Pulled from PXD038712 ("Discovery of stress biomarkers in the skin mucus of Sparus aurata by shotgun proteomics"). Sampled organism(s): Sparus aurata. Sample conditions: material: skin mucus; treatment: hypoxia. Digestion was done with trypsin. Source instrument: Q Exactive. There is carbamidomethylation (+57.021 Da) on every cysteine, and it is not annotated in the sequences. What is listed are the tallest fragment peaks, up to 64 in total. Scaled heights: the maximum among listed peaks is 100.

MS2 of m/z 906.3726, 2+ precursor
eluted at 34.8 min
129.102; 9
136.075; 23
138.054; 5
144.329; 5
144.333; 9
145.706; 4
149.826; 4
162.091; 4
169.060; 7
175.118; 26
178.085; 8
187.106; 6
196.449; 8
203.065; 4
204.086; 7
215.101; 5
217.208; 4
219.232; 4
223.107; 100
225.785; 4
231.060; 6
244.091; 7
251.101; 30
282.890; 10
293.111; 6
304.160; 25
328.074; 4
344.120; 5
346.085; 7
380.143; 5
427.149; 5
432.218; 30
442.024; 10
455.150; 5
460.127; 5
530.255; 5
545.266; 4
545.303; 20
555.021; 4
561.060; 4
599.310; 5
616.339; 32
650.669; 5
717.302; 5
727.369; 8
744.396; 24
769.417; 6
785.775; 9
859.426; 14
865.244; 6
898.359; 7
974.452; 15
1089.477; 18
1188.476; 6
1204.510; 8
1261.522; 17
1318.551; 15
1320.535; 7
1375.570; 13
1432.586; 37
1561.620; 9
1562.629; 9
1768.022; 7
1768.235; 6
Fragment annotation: 175.12 [y1]; 304.16 [y2]; 432.22 [y3]; 545.30 [y4]; 616.34 [y5]; 744.40 [y6]; 859.43 [y7]; 974.45 [y8]; 1089.48 [y9]; 1204.51 [y10]; 1261.52 [y11]; 1318.55 [y12]; 1375.57 [y13]; 1432.59 [y14]; 1561.62 [y15]; 251.10 [b2]; 380.14 [b3]; 599.31 [y5-NH3]; 727.37 [y6-NH3]; 223.11 [a2]; 203.07 [int. DD-CO]; 231.06 [int. DD]; 244.09 [int. DQ]; 293.11 [int. YE]; 346.09 [int. DDD]; 136.08 [immonium Y]; 1562.63 [y15 iso1]
ID: SYEGGGGDDDDQALQER
P(correct): 99%
Chemical formula: C71H106N22O34
Precursor mass error: +3.6 ppm
Share of listed intensity explained: 70%
Bond coverage: 15 of 16
Protein: Caldesmon 1b (A0A671WYI9)
Taxon: Sparus aurata
Order not fixed by the main ion series: S1-Y2